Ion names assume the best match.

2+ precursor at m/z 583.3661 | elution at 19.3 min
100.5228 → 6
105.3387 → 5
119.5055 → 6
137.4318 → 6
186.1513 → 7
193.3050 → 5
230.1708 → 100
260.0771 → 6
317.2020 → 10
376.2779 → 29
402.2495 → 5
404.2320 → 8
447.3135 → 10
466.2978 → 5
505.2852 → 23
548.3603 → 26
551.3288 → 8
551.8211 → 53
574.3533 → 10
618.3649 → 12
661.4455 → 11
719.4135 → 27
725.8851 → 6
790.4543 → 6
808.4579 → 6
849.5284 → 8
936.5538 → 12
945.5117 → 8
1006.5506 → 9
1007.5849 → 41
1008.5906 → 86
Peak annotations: 230.1708: whole tag, 317.2020: b1, 376.2779: y1, 404.2320: b2, 447.3135: y2, 505.2852: b3, 548.3603: y3, 574.3533: parent-H2O++, 618.3649: b4, 661.4455: y4, 719.4135: b5, 790.4543: b6, 849.5284: y6
Likeliest peptide: [TMT6plex]-SSTITAK[TMT6plex] (confident)
Mods: a TMT 6/10/11-plex tag on the N-terminus and a TMT 6/10/11-plex tag on K7 | Precursor error: +4.9 ppm | Share of listed intensity explained: 50% | Backbone bonds with an ion: 6 of 6 | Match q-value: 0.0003 | Taxon: Homo sapiens | Neutral mass: 1164.718 Da

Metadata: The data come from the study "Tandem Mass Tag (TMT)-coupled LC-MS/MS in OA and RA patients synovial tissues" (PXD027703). Sample source (organism): Homo sapiens. Experimental condition: run type: fraction series; material: synovial tissue; mixed groups: rheumatoid arthritis pools and osteoarthritis pools; extract: high pH reversed-phase peptide fraction. Cleavage enzyme: trypsin. Which instrument and fragmentation? Q Exactive and HCD.